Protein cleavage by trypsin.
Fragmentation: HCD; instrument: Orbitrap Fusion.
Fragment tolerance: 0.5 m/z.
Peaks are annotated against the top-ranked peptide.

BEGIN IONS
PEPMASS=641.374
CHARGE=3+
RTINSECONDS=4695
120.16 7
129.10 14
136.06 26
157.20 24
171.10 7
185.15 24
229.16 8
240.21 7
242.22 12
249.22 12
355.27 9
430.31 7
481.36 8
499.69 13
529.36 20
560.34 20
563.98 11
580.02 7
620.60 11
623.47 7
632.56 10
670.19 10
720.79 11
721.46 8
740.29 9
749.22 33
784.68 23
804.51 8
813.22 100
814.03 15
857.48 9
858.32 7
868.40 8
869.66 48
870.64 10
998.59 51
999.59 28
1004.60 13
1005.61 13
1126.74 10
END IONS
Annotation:
* 430.31 = y4
* 998.59 = y9
* 1126.74 = y10
* 563.98 = y10 2+
* 620.60 = y11 2+
* 670.19 = y12 2+
* 720.79 = y13 2+
* 749.22 = y14 2+
* 784.68 = y15 2+
* 813.22 = y16 2+
* 869.66 = y17 2+
* 580.02 = y17 3+
* 185.15 = b2
* 355.27 = b4
* 242.22 = b6 2+
* 229.16 = y2-NH3
* 157.20 = a2 or y1-H2O
* 499.69 = y9 2+ or y14 3+
* 999.59 = y9 isotope
Matches:
#1 ALIGAGTVLKPEQVDALAR: 0.98
Modified residues: none
Molecular formula: C85H148N24O26
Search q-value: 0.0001
Residues whose order the peaks leave open: A1-L2, P11-D15, A16-R19